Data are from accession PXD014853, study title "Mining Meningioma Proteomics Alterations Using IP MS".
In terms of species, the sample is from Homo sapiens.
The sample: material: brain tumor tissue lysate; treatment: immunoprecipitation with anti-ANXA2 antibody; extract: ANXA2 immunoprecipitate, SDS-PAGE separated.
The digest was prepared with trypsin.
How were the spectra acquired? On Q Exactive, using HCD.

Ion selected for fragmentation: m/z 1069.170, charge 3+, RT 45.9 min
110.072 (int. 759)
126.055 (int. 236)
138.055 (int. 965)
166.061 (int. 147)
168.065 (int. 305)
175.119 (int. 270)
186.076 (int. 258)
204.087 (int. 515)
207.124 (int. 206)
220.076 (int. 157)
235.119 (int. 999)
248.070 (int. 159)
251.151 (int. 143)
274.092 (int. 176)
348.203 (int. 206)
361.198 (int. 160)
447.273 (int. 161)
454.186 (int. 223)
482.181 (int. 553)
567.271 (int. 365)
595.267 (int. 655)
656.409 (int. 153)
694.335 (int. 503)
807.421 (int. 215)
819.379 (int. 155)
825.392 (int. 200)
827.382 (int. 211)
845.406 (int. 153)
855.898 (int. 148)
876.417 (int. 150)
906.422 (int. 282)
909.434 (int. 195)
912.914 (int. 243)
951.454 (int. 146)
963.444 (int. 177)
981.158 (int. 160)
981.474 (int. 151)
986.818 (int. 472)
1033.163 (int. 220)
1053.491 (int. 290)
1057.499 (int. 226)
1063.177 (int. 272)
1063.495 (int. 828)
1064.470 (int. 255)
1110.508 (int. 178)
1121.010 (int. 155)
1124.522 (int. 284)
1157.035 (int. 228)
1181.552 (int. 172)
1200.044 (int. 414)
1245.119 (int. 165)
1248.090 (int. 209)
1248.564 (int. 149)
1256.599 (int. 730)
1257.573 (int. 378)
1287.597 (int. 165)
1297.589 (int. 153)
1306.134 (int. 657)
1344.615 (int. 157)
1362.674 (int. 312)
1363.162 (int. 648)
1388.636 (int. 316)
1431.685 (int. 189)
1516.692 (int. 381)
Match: C[+57.0215]SPHLVLSALTSDNH[+57.0215]GATYAFSGTHYWR - moderate, 70%; or C[+57.0215]SPHLVLSALTSD[+57.0215]NHGATYAFSGTHYWR - very low, 5%
Observed mass: 3204.488 Da
Interpreted peaks (first sequence): 235.119 is int(PH); 1063.495 is precursor-NH3+++; 110.072 is Imm-H; 1256.599 is y22++; 1306.134 is y23++; 595.267 is b5; 482.181 is b4; 694.335 is b6; 986.818 is y26+++; 1200.044 is y21++; 1516.692 is y13; 567.271 is a5; 1388.636 is y11; 1362.674 is y24++; 1053.491 is y8; 1124.522 is y9; 906.422 is y7; 175.119 is y1; 1064.470 is y18++; 912.914 is y15++; 454.186 is a4; 807.421 is b7; 207.124 is int(PH-CO); 348.203 is int(PHL); 909.434 is b17++; 1287.597 is y10; 447.273 is int(PHLV); 361.198 is y2; 248.070 is b2; 220.076 is a2; 1121.010 is y19++; 845.406 is b15++; 855.898 is y14++; 951.454 is b18-NH3++; 251.151 is int(HL)